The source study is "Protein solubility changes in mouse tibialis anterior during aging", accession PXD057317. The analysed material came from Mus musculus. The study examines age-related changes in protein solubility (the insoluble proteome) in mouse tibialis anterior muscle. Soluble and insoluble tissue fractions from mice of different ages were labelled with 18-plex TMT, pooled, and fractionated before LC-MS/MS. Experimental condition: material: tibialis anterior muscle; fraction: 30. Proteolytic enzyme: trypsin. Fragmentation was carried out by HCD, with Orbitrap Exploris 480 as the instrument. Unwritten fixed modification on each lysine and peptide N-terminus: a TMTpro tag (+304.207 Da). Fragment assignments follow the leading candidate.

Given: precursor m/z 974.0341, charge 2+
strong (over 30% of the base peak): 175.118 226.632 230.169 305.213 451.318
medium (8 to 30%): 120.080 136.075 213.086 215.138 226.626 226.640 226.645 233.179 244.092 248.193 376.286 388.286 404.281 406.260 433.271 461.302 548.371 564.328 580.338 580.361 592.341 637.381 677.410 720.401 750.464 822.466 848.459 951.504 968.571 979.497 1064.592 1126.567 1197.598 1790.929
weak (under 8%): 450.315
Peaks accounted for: y1 +K 451.318, y2 +E 580.361, y3 +G 637.381, y4 +L 750.464, y6 +FA 968.571, b1 +V 404.281, b2 +G 461.302, b3 +M 592.341, b4 +Q 720.401, b5 +Q 848.459, b6 +M 979.497, b7 +F 1126.567, b8 +A 1197.598, a1 376.286, a6 951.504, imm F 120.080, cleaved tag 305.213
Top hit: VGMQQMFALGEK
How sure: confident, 99%
Alternative assignments: none close
Mods: only the fixed ones; Monoisotopic mass: 1946.0615 Da; Error: -4.0 ppm; Matched intensity: 46%; Backbone bonds with an ion: 11 of 11; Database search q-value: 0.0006; Measured neutral mass: 1946.054 Da; Order not fixed by the main ion series: none